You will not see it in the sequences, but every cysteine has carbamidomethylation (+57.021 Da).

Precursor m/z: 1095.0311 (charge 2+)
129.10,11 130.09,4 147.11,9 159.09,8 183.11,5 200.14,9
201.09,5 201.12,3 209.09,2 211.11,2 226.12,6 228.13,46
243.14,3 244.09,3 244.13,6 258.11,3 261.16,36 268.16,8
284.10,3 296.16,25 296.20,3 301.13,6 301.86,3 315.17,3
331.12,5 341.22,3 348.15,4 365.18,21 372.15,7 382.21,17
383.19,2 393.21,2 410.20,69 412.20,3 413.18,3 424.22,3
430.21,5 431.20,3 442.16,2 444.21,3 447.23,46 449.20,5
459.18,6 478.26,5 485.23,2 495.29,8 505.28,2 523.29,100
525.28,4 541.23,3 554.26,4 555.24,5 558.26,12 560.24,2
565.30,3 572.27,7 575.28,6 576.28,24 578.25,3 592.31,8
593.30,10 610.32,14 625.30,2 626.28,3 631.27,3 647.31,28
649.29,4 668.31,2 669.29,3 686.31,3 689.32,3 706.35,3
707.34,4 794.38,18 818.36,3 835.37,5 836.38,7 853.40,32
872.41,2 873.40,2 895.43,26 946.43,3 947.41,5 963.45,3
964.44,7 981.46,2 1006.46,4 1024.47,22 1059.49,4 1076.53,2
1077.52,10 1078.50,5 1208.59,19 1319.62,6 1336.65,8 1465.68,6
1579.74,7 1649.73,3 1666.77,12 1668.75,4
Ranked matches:
1) (pyro)-QALNLSNEQLAETFAEWNK, very high, 99%
Mods: cyclisation to pyroglutamate on the N-terminus
Formula: C97H145N25O33
Calculated mass: 2188.0437 Da
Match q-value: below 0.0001
Neutral mass: 2188.048 Da
Residues whose order the peaks leave open: Q1-L3, L10-A11
Interpreted peaks: 129.10 y1-H2O | 130.09 y1-NH3 | 147.11 y1 | 159.09 W immonium | 183.11 internal-LS-H2O | 200.14 internal-LN-CO | 201.09 internal-AE | 201.12 internal-LS | 228.13 internal-LN | 243.14 y2-H2O | 244.09 internal-NE | 244.13 y2-NH3 | 258.11 internal-EQ | 261.16 y2 | 268.16 a3 | 296.16 b3 | 301.13 internal-WN | 315.17 internal-NLS | 331.12 internal-SNE | 341.22 internal-LNL | 348.15 internal-FAE | 372.15 internal-NEQ | 382.21 a4 | 410.20 b4 | 430.21 y3-NH3 | 444.21 internal-LSNE | 447.23 y3 | 449.20 internal-AETF | 459.18 internal-SNEQ | 485.23 internal-NEQL | 495.29 a5 | 505.28 b5-H2O | 523.29 b5 | 558.26 y4-H2O | 576.28 y4 | 592.31 b6-H2O | 593.30 b6-NH3 | 610.32 b6 | 647.31 y5 | 706.35 b7-H2O | 707.34 b7-NH3 | 794.38 y6 | 836.38 b8-NH3 | 853.40 b8 | 895.43 y7 | 963.45 b9-H2O | 964.44 b9-NH3 | 981.46 b9 | 1006.46 y8-H2O | 1024.47 y8 | 1076.53 b10-H2O | 1077.52 b10-NH3 | 1208.59 y10 | 1319.62 y11-NH3 | 1336.65 y11 | 1465.68 y12 | 1579.74 y13 | 1649.73 y14-NH3 | 1666.77 y14

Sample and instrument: Enzyme used for proteolysis: trypsin. Precursors were fragmented using HCD; instrument: Q Exactive.